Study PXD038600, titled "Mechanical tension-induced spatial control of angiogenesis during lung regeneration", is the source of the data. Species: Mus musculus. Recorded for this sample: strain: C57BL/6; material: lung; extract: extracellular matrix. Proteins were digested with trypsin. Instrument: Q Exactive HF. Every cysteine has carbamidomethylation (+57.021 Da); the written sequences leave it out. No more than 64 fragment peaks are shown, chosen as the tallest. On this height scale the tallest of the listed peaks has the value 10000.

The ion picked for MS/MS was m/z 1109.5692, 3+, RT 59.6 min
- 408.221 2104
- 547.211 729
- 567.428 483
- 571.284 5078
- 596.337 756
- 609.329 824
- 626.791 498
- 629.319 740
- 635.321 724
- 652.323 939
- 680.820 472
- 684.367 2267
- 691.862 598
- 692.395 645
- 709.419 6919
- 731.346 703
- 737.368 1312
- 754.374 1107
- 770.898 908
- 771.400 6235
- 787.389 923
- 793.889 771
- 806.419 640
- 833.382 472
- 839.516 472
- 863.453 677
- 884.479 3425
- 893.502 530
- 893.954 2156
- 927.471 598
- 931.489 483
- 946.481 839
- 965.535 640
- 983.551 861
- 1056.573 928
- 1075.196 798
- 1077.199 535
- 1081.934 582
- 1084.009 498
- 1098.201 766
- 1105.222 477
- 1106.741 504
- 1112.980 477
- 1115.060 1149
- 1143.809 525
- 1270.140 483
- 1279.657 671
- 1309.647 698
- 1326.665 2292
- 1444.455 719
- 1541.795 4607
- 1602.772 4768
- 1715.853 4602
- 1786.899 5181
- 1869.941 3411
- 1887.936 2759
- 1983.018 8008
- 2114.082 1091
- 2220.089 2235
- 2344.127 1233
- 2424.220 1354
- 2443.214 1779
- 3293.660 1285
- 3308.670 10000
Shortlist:
#1 LPASLNLPSYSGCLELATLNNDVISLYNFK | very likely
Modifications: only the fixed ones; Formula: C150H236N36O47S; Precursor mass error: -1.4 ppm; Explained intensity: 61%; Source protein: Laminin subunit alpha-4 (Lama4, P97927); Protein positions: 988-1017; Taxon: Mus musculus; Measured neutral mass: 3325.686 Da; Order taken from the database: L1-N6, P8-S9, S11-L14, N20-D22, N28-K30
Peak annotations:
  408.221 y3
  571.284 y4
  596.337 b6
  684.367 y5
  692.395 b7-NH3
  709.419 b7
  754.374 y6-NH3
  770.898 y13++
  771.400 y6
  806.419 y14++
  884.479 y7
  893.502 b9
  927.471 y16++
  965.535 y8-H2O
  983.551 y8
  1056.573 b10
  1309.647 y23++
  1326.665 y11
  1602.772 b15
  1715.853 b16
  1786.899 b17
  1869.941 b18-H2O
  1887.936 b18
  1983.018 b19-H2O
  2344.127 b22
  2443.214 b23